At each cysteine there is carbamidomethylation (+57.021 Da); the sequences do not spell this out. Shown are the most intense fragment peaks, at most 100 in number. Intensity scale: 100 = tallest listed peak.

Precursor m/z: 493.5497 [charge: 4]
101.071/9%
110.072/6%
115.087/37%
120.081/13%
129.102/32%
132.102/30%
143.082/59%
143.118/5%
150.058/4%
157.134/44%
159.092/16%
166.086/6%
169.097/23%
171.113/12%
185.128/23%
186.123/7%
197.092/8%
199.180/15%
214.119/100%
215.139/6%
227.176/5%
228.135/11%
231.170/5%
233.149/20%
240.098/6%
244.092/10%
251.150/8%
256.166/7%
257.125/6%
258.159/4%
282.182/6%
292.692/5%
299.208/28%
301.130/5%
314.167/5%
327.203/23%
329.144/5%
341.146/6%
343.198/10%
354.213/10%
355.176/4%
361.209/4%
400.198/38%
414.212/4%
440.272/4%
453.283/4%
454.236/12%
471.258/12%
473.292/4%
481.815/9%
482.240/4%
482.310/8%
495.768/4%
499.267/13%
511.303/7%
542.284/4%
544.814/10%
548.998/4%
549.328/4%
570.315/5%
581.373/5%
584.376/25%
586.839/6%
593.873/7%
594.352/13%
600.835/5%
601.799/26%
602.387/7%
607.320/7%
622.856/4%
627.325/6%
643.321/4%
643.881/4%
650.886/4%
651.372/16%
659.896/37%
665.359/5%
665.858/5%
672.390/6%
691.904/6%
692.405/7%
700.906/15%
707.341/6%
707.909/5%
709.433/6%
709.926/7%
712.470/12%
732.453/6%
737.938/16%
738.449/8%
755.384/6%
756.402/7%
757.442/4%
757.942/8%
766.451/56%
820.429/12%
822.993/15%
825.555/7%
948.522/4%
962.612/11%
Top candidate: AAAILGGVDQIHIKPGAKVL, probability 99%
Formula: C90H155N25O24
Matched intensity: 59%
Cleavages seen: 14 of 19
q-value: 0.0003
Protein: rRNA 2'-O-methyltransferase fibrillarin (FBL, P22087)
Location: 145-164
Measured neutral mass: 1970.170 Da
Stretches of unproven order: Q10-I11, P15-K18
Ions assigned: 132.102 y1 | 231.170 y2 | 584.376 y6 | 292.692 y6^2 | 712.470 y7 | 825.555 y8 | 962.612 y9 | 481.815 y9^2 | 602.387 y11^2 | 659.896 y12^2 | 709.433 y13^2 | 473.292 y13^3 | 737.938 y14^2 | 766.451 y15^2 | 511.303 y15^3 | 822.993 y16^2 | 548.998 y16^3 | 440.272 y17^4 | 143.082 b2 | 214.119 b3 | 327.203 b4 | 593.873 y11-NH3^2 | 650.886 y12-H2O^2 | 757.442 y15-H2O^2 | 757.942 y15-NH3^2 | 115.087 a2 | 186.123 a3 | 299.208 a4 | 143.118 int(LG-CO) | 157.134 int(AI-CO) | 171.113 int(LG) | 185.128 int(AI) | 199.180 int(IL-CO) | 227.176 int(IL) | 228.135 int(LGG) | 244.092 int(DQ) | 251.150 int(IH) | 256.166 int(AAI) | 329.144 int(GGVD) | 354.213 int(KPGA) | 453.283 int(PGAKV) | 101.071 immonium Q | 110.072 immonium H | 549.328 y16^3 13C
Probable co-eluting peptide: VNWVQQTL, 2+, precursor 494.27. Ions: 233.149 y2 | 361.209 y3 | 400.198 b3 | 499.267 b4 | 627.325 b5 | 755.384 b6

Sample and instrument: The sample under study is from Homo sapiens. The sample: material: prefrontal cortex, sarkosyl-insoluble filament extract; clinical group: FTLD-TDP type C; extract: sarkosyl-insoluble, chymotrypsin digest; fraction: 3. The proteins underwent chymotrypsin digestion. The measurements used Q Exactive Plus as the mass spectrometer and HCD for fragmentation.